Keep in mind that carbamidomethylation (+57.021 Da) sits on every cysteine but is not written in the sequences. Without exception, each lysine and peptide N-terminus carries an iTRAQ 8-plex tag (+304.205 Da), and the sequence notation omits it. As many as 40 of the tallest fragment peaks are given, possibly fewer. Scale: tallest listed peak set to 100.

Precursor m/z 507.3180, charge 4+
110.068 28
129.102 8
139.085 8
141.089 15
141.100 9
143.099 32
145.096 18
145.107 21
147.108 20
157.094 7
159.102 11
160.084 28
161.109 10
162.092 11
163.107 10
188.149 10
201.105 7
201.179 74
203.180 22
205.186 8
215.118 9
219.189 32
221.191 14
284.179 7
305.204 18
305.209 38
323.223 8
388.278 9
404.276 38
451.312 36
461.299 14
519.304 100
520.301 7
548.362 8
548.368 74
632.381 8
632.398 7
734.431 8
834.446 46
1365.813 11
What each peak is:
y1 +K 451.31
y2 +P 548.37
b1 +V 404.28
b2 +D 519.30
b3 +I 632.38
b5 +SD 834.45
b7 +VK 1365.81
int. SDVK 734.43
cleaved tag 305.21
Potential peptides:
* VDISDVKIPK - high
Theoretical neutral mass: 2025.2602 Da; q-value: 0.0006; Taxon: Mus musculus; Precursor neutral mass: 2025.243 Da

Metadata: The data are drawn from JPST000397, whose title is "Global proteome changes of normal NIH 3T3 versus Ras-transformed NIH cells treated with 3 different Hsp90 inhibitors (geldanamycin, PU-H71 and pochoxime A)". The material is from Mus musculus. Sample conditions: material: cultured fibroblast cells; time: 24 h treatment; medium: DMEM with 10% fetal bovine serum; mixed in run: normal NIH-3T3 and Ras-transformed NIH-3T3 cells treated with vehicle (DMSO), geldanamycin, PU-H71 or pochoxime A. The digesting enzyme was trypsin. Measured on TripleTOF 5600.